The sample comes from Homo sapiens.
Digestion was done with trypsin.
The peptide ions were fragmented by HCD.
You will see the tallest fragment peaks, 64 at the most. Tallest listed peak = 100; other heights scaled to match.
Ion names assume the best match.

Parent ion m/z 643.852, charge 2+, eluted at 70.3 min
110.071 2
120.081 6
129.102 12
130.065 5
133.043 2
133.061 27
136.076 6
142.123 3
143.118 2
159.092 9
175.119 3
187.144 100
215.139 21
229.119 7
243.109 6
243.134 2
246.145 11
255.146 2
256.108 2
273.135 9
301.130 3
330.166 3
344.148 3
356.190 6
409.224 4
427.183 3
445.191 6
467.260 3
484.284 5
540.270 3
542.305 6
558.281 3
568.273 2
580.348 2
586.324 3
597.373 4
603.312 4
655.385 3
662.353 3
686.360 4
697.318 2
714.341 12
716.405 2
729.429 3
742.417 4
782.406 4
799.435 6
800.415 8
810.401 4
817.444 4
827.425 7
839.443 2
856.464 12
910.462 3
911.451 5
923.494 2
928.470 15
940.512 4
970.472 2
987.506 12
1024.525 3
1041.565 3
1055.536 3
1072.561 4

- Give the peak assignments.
  a2: 187.144
y1: 133.061
b2: 215.139
b8: 928.470
y2: 246.145
b7: 800.415
y2-NH3: 229.119
internal-NQI: 356.190
b4: 445.191
internal-NQ: 243.109
internal-LKNQ: 484.284
b8-NH3: 911.451
b7-H2O: 782.406
b6: 686.360
y8-NH3: 940.512
y9: 1072.561
b9: 1041.565
internal-IDD: 344.148
b5-H2O: 540.270
y6: 729.429
y9-NH3: 1055.536
b5: 558.281
b3: 330.166
b4-H2O: 427.183
b8-H2O: 910.462
b9-NH3: 1024.525

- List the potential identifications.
  TIDDLKNQILN - 99%

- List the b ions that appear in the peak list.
  b2, b3, b4, b5, b6, b7, b8 and b9.

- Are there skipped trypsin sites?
  Yes, 1; the enzyme did not cut after K6.

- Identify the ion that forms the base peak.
  Ion a2 is the peak at m/z 187.144: the first 2 residues (TI), charge 1+, minus CO.